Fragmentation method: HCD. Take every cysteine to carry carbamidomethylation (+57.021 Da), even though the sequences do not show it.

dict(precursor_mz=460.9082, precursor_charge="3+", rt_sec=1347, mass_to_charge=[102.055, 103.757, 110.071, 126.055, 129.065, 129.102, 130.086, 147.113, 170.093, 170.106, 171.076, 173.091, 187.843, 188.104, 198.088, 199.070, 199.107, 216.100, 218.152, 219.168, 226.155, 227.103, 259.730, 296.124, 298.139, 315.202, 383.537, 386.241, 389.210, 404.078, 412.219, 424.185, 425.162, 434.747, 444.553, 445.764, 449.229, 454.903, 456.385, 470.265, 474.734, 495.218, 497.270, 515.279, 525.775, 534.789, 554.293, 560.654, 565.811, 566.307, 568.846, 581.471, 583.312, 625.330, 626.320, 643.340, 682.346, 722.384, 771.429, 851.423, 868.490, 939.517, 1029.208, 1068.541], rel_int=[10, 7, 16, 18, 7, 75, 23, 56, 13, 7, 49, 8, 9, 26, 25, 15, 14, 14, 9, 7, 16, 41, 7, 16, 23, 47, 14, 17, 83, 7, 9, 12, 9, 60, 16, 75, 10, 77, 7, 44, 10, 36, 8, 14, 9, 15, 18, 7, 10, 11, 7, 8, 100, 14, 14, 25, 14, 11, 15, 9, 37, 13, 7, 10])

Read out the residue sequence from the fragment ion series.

Given a precursor m/z of 460.9082 and a charge of 3+, the neutral mass equals 1379.703 Da.

y ladder (C-terminus first), start = water + proton (19.018):
y1 147.113: +128.095 = K
y2 218.152: +71.039 = A
y3 315.202: +97.050 = P
y4 386.241: +71.039 = A
y5 515.279: +129.038 = E
y6 643.340: +128.061 = Q
y7 771.429: +128.089 = K
y8 868.490: +97.061 = P
y9 939.517: +71.027 = A
End of the y ladder to MH+: 441.19 = a gap that this step does not resolve

From these steps alone: [441.19 Da]APKQEAPAK.

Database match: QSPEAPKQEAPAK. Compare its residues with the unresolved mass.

QSPE weighs 441.186, for the gap of 441.19.
The whole peptide comes to 1379.704 Da, against 1379.703 measured.

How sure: near certain
Fragment matches:
* 583.312 = y11++
* 389.210 = y11+++
* 454.903 = p-H2O+++
* 129.102 = y1-H2O
* 434.747 = y8++
* 147.113 = y1
* 315.202 = y3
* 470.265 = y9++
* 227.103 = int. PE
* 868.490 = y8
* 495.218 = b5-H2O
* 188.104 = a2
* 198.088 = b2-H2O
* 643.340 = y6
* 298.139 = int. PEA
* 130.086 = y1-NH3
* 554.293 = int. PKQEA
* 386.241 = y4
* 226.155 = int. PK
* 296.124 = b3-NH3
* 199.070 = b2-NH3
* 771.429 = y7
* 534.789 = y10++
* 515.279 = y5
* 199.107 = int. PE-CO
* 626.320 = y6-NH3
* 625.330 = y6-H2O
* 216.100 = b2
* 939.517 = y9
* 424.185 = b4-H2O
* 102.055 = E immonium
* 525.775 = y10-H2O++
* 425.162 = b4-NH3
* 218.152 = y2
* 497.270 = y5-H2O